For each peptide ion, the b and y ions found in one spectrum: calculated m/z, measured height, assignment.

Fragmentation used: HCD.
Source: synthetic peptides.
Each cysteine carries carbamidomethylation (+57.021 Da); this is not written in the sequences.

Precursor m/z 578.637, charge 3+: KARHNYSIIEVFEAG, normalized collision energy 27
147.08[25] [y2]
276.12[3] [y3]
356.24[3] [b3]
429.22[1] [b7++]
485.76[6] [b8++]
542.31[10] [b9++]
606.83[58] [b10++]
656.36[100] [b11++]
729.90[56] [b12++]
794.42[60] [b13++]
1212.65[2] [b10]

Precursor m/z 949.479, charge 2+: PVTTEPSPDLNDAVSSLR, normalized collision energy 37
175.12[12] [y1]
197.13[45] [b2]
288.20[2] [y2]
298.18[27] [b3]
375.24[4] [y3]
399.22[8] [b4]
462.27[12] [y4]
528.27[5] [b5]
561.34[7] [y5]
593.81[7] [y11++]
625.32[1] [b6]
632.37[62] [y6]
637.32[1] [y12++]
685.85[1] [y13++]
712.35[2] [b7]
747.40[9] [y7]
861.44[13] [y8]
974.53[47] [y9]
1089.55[7] [y10]
1151.56[1] [b11]
1186.61[28] [y11]
1273.64[12] [y12]
1370.69[100] [y13]
1499.73[5] [y14]
1600.78[7] [y15]
1701.83[6] [y16]
1800.90[1] [y17]

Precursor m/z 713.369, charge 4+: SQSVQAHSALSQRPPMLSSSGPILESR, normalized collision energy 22
175.12[2] [y1]
216.10[63] [b2]
262.15[9] [y2]
303.13[6] [b3]
357.71[53] [y6++]
386.22[26] [y7++]
391.19[18] [y3]
429.74[9] [y8++]
448.71[3] [b9++]
473.25[8] [y9++]
504.28[25] [y4]
516.77[6] [y10++]
548.77[2] [b11++]
569.29[5] [b16+++]
601.29[4] [b6]
606.98[11] [b17+++]
612.80[3] [b12++]
617.36[7] [y5]
635.99[12] [b18+++]
665.00[3] [b19+++]
687.36[3] [y13++]
690.85[9] [b13++]
735.88[3] [y14++]
739.38[4] [b14++]
745.37[3] [b22+++]
771.44[36] [y7]
774.41[7] [y22+++]
817.09[8] [y23+++]
850.11[9] [y24+++]
853.43[15] [b16++]
858.47[18] [y8]
877.96[3] [y16++]
879.13[100] [y25+++]
896.42[3] [b9]
909.97[18] [b17++]
921.48[9] [y17++]
945.50[13] [y9]
953.48[17] [b18++]
978.02[6] [y18++]
997.00[9] [b19++]
1032.53[10] [y10]
1040.52[9] [b20++]
1057.06[3] [y20++]
1069.03[20] [b21++]

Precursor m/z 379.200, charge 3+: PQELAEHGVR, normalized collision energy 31
175.12[37] [y1]
226.12[25] [b2]
234.64[63] [y4++]
274.19[17] [y2]
331.21[100] [y3]
334.68[34] [y6++]
355.16[31] [b3]
391.22[28] [y7++]
455.74[17] [y8++]
468.27[95] [y4]
597.31[41] [y5]
668.35[52] [y6]
781.43[33] [y7]
910.47[13] [y8]

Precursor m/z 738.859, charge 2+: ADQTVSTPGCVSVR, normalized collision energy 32
175.12[22] [y1]
187.07[17] [b2]
315.13[12] [b3]
361.22[5] [y3]
416.18[16] [b4]
515.25[9] [b5]
774.39[69] [y7]
875.44[19] [y8]
962.47[100] [y9]
1061.54[21] [y10]
1162.59[12] [y11]

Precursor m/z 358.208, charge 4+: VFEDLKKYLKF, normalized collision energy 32
166.09[87] [y1]
247.14[26] [b2]
294.18[100] [y2]
313.87[21] [y7+++]
407.27[19] [y3]
413.76[21] [y6++]
470.30[34] [y7++]
527.82[32] [y8++]
570.33[28] [y4]
592.34[42] [y9++]
698.42[46] [y5]

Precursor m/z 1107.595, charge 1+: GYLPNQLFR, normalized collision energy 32
175.12[100] [y1]
221.09[15] [b2]
322.19[20] [y2]
435.27[19] [y3]
673.33[29] [b6]
774.43[41] [y6]
786.41[17] [b7]

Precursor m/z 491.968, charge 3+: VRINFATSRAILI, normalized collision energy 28
132.10[30] [y1]
242.16[1] [b4++]
245.19[16] [y2]
256.18[1] [b2]
315.69[3] [b5++]
351.21[3] [b6++]
401.73[1] [b7++]
483.30[10] [b4]
523.30[4] [b9++]
558.82[17] [b10++]
585.41[2] [y5]
615.36[77] [b11++]
630.37[21] [b5]
671.90[100] [b12++]
701.41[4] [b6]
773.49[27] [y7]
844.53[2] [y8]